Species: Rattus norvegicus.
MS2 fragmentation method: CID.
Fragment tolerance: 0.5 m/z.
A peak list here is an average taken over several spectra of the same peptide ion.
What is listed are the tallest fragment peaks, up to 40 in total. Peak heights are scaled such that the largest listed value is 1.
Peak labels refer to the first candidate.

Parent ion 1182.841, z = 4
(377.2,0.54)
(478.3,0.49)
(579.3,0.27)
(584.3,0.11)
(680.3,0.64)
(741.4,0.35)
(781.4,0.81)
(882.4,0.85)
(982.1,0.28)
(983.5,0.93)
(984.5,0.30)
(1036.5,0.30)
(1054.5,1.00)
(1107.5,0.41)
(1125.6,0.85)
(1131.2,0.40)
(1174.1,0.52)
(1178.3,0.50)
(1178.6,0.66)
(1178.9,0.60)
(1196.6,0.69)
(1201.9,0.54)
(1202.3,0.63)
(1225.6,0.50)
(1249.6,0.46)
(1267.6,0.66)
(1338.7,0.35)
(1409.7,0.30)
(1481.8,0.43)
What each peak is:
| m/z | ion |
|---|---|
| 377.2 | y3 |
| 478.3 | y4 |
| 579.3 | y5 |
| 680.3 | y6 |
| 781.4 | y7 |
| 882.4 | y8 |
| 982.1 | b20(2+) |
| 983.5 | y9 |
| 984.5 | y9 isotope |
| 1036.5 | y10-18 or b30(3+) |
| 1054.5 | y10 |
| 1107.5 | b33(3+) or y11-18 |
| 1125.6 | y11 |
| 1131.2 | b34(3+) |
| 1196.6 | y12 |
| 1202.3 | b37(3+) |
| 1225.6 | b38(3+) |
| 1249.6 | b39(3+) or y13-18 |
| 1267.6 | y13 |
| 1338.7 | y14 |
| 1409.7 | y15 |
| 1481.8 | b15 |
Top candidate: GPAIHRPAVNSNPGLPVSVVC(cam)PVEEEEEAAAAAAAAAAATTTTTTTEK
Estimated probability: 90%
Competing matches: none
Elemental formula: C200H327N57O73S; Matched intensity: 79%; Bonds covered: 15 of 47; Protein: Syntaphilin (Snph, B5DF41); Location: 380-427; Stretches of unproven order: G1-L15, P16-V20, C21-A33, T46-K48